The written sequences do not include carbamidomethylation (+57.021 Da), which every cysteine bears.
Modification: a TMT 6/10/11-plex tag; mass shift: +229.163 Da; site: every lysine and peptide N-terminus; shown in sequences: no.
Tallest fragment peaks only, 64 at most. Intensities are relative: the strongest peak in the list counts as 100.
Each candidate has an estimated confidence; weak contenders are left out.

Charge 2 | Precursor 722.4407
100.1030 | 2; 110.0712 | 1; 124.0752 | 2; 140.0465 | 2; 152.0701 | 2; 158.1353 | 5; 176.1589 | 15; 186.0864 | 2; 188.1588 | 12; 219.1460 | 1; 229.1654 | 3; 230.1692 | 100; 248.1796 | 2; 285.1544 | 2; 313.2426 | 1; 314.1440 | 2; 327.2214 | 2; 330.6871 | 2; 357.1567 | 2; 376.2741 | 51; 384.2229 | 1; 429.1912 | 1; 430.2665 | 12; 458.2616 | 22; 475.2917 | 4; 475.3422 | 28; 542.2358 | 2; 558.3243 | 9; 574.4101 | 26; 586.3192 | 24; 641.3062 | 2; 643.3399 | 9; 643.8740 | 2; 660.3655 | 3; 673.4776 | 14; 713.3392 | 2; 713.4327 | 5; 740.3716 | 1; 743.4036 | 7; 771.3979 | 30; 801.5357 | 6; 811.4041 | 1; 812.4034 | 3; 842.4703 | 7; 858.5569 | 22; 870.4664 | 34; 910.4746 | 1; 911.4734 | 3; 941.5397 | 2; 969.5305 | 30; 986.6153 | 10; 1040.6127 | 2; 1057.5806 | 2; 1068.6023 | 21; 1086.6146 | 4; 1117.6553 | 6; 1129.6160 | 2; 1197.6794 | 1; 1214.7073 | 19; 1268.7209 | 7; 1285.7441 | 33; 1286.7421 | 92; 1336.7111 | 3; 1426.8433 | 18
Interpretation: PMQGQVVVK [secure]
Modified residues: only the fixed ones
Monoisotopic mass: 1442.8685 Da
Precursor mass error: -1.1 ppm
Cleavages seen: 8 of 8
From protein: Enoyl reductase (ER) domain-containing protein (NEMVEDRAFT_v1g86996, A7RMP3)
Identified fragments: 186.0864 = int(QG), 230.1692 = intact tag, 285.1544 = int(GQV), 314.1440 = int(QGQ), 327.2214 = b1, 376.2741 = y1, 384.2229 = int(GQVV), 430.2665 = a2, 458.2616 = b2, 475.3422 = y2, 558.3243 = a3, 574.4101 = y3, 586.3192 = b3, 643.3399 = b4, 673.4776 = y4, 713.4327 = p-H2O^2+, 743.4036 = a5, 771.3979 = b5, 801.5357 = y5, 842.4703 = a6, 858.5569 = y6, 870.4664 = b6, 941.5397 = a7, 969.5305 = b7, 986.6153 = y7, 1040.6127 = a8, 1068.6023 = b8, 1117.6553 = y8

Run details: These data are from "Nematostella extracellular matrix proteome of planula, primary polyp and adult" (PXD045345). Species: Nematostella vectensis. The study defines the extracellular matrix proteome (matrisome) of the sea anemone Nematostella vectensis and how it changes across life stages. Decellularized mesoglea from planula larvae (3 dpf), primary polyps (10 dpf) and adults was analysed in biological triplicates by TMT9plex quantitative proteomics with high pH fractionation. Sample conditions: material: decellularized mesoglea (extracellular matrix). The protein sample was treated with trypsin for digestion. The mass spectrometer used for acquisition was Q Exactive.